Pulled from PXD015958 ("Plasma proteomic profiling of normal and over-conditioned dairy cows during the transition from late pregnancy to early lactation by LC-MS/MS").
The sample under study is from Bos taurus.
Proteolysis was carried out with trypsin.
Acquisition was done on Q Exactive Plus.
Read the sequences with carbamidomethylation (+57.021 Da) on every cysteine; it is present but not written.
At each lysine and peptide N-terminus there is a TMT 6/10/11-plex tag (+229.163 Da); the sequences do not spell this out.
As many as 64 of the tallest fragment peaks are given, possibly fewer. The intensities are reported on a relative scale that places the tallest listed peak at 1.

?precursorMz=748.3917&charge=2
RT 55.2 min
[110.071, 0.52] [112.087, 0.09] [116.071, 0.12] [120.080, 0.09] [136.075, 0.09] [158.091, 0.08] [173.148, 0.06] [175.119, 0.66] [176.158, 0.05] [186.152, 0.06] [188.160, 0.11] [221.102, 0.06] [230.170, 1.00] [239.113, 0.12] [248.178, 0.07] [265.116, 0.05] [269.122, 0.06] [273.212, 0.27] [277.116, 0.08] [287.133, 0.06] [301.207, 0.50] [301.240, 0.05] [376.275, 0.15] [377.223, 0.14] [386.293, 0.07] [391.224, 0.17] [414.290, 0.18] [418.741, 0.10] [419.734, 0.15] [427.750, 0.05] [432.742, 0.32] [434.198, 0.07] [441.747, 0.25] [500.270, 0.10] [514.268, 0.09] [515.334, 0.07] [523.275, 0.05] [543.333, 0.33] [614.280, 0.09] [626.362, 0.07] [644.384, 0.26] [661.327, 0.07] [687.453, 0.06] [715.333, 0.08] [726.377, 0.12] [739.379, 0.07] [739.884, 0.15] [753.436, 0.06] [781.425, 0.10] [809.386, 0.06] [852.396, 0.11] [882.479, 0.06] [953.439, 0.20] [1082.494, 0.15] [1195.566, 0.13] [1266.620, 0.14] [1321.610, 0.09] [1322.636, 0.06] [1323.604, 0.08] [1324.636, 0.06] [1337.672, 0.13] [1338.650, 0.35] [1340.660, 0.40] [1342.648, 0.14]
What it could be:
- ALETHTYFER: 0.99
Modified residues: only the fixed ones; Formula: C65[13C]4H103N16[15N]O20; Monoisotopic mass: 1494.7670 Da; Matched intensity: 68%; Measured neutral mass: 1494.769 Da; Order not shown by the fragments: F8-E9
Assigned peaks:
- 230.170: intact tag
- 175.119: y1
- 110.071: immonium H
- 301.207: b1
- 543.333: b3
- 432.742: b6-H2O²⁺
- 273.212: a1
- 644.384: b4
- 441.747: b6²⁺
- 953.439: y7
- 414.290: b2
- 391.224: b5²⁺
- 739.884: parent-NH3²⁺
- 1082.494: y8
- 1195.566: y9
- 239.113: int. TH
- 852.396: y6
- 781.425: b5
- 120.080: immonium F
- 514.268: b7-H2O²⁺
- 136.075: immonium Y
- 112.087: immonium R-NH3
- 277.116: int. FE
- 715.333: y5
- 158.091: y1-NH3
- 661.327: b9²⁺
- 515.334: a3
- 386.293: a2
- 739.379: parent-H2O²⁺
- 626.362: b4-H2O
- 434.198: y3-NH3
- 221.102: int. TH-H2O
- 882.479: b6
- 287.133: y2-NH3
- 265.116: int. TY
- 523.275: b7²⁺